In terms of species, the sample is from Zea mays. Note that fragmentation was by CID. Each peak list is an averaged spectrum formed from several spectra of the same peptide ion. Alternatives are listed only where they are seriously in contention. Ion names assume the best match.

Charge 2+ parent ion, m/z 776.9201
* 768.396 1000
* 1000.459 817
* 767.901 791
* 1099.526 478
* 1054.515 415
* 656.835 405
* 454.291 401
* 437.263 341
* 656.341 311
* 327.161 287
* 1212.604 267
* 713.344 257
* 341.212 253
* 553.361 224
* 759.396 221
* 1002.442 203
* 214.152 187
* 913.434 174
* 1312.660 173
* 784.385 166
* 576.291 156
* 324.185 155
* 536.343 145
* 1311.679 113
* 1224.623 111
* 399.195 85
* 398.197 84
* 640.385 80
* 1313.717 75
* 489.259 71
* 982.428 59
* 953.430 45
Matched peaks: y4 489.259; y5 +S 576.291; y6 +H 713.344; y7 +A 784.385; y8 +E 913.434; y9 +S 1000.459; y10 +V 1099.526; y11 +L 1212.604; y12 +V 1311.679; y12 2+ 656.341; b3 +QLV 341.212; b4 +L 454.291; b5 +V 553.361; b6 +S 640.385; y9-H2O 982.428; b3-NH3 324.185; b4-NH3 437.263; b5-NH3 536.343; a2 214.152; precursor-H2O 2+ 767.901; precursor-NH3 2+ 768.396; y12 2+ isotope 656.835
Best hit: QLVLVSEAHSDLNK
Conf.: 99%
Alternatives: none
PTMs: none | Intensity explained: 80% | Backbone bonds with an ion: 9 of 13 | Order taken from the database: Q1-L2, D11-K14